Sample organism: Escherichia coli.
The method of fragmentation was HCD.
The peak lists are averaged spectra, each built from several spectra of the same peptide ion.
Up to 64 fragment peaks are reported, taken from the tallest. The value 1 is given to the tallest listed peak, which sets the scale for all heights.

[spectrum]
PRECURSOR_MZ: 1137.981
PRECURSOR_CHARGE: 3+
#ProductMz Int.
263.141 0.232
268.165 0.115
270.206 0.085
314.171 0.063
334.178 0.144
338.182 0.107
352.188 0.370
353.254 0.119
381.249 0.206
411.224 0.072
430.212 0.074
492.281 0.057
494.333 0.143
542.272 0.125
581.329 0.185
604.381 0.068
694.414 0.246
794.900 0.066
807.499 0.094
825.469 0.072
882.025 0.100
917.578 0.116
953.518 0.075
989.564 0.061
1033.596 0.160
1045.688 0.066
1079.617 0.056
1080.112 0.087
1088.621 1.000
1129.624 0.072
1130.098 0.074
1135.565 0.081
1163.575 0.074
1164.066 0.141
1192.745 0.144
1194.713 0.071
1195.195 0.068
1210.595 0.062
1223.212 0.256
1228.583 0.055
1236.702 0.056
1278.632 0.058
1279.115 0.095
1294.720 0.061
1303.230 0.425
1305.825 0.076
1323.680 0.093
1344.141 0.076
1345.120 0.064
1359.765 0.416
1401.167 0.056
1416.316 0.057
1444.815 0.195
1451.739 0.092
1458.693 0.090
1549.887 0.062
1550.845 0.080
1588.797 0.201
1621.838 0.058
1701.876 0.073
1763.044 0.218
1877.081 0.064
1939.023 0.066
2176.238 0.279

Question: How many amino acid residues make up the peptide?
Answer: Length: 32 residues.

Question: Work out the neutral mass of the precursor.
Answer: From (m/z − 1.00728) × 3 we get 3410.921 Da.

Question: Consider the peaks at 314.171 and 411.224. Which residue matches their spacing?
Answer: Gap: 97.053 | Match: proline (P) | Residue mass: 97.053

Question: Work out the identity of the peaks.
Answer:
604.381 y5
917.578 y8 +SLI
1192.745 y10 +FK
1305.825 y11 +I
1763.044 y16
882.025 y16^2
1877.081 y17 +N
989.564 y18^2 +T
2176.238 y20 +PT
1088.621 y20^2
1223.212 y23^2 +GIV
1303.230 y24^2 +C[Carbamidomethyl]
1359.765 y25^2 +I
1416.316 y26^2 +I
1444.815 y27^2 +G
1549.887 y29^2 +PI
1033.596 y29^3
314.171 b3 +IAE
411.224 b4 +P
581.329 b6 +IG
694.414 b7 +I
807.499 b8 +I
1236.702 b12
1079.617 y20-H2O^2
1080.112 y20-NH3^2
1294.720 y24-NH3^2
268.165 internal PIG
381.249 internal PIGI
430.212 internal C[Carbamidomethyl]GIV
494.333 internal PIGII

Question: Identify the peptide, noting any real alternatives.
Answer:
1) IAEPIGIIC[Carbamidomethyl]GIVPTTNPTSTAIFKSLISLKTR | secure